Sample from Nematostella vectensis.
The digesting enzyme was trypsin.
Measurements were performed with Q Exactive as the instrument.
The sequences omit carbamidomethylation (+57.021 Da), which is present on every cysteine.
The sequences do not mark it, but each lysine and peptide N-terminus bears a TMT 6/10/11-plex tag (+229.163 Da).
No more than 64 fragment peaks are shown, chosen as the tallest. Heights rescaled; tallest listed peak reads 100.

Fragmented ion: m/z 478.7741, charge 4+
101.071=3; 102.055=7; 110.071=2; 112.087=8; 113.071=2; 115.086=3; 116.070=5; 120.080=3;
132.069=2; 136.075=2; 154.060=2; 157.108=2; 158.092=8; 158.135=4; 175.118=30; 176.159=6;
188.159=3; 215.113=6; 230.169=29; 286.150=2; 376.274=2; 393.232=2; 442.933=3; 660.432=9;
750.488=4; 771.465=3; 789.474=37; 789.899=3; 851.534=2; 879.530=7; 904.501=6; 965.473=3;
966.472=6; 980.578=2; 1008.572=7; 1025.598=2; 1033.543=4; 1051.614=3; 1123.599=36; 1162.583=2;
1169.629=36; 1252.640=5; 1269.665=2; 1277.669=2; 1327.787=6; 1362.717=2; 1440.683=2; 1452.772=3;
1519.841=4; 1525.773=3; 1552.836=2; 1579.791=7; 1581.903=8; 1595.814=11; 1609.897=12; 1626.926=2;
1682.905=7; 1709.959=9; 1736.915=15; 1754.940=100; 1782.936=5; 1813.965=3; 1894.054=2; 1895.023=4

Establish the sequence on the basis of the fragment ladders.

With m/z 478.7741 and charge 4+, the precursor has a neutral mass of 1911.067 Da.

y series from the C-terminal end, starting value H2O + H+ (19.018):
y1 175.118: +156.100 = R
y3 660.432: +485.314 = tentatively K(+229.16) + Q, order unknown
y4 789.474: +129.042 = E
y5 904.501: +115.027 = D
y6 1033.543: +129.042 = E
y7 1162.583: +129.040 = E
y8 1519.841: +357.258 = K(+229.16)
The gap from the last y ion to the whole peptide (MH+) is 392.23, which corresponds to Y with the terminal +229.16

b series read N-terminus first; origin at a proton (1.007):
b1 393.232: +392.225 = Y with the terminal +229.16
b2 750.488: +357.256 = K(+229.16)
b3 879.530: +129.042 = E
b4 1008.572: +129.042 = E
b5 1123.599: +115.027 = D
b6 1252.640: +129.041 = E
b7 1609.897: +357.257 = K(+229.16)
Final b -> MH+ less water: 284.17 = tentatively Q + R, order unknown

Given the precursor mass, the b ion at 1609.897 and the y ion at 175.118 break bonds that are 128.07 apart: Q

matched_peptide = YKEEDEKQR; calculated_mass = 1911.067 Da.

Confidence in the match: 99%
Fragment matches:
101.07: immonium Q
102.06: immonium E
112.09: immonium R-NH3
136.08: immonium Y
157.11: y1-H2O
158.09: y1-NH3
175.12: y1
230.17: whole tag
286.15: y2-NH3
393.23: b1
660.43: y3
750.49: b2
771.47: y4-H2O
789.47: y4
851.53: a3
879.53: b3
904.50: y5
980.58: a4
1008.57: b4
1033.54: y6
1123.60: b5
1162.58: y7
1252.64: b6
1519.84: y8
1581.90: a7
1609.90: b7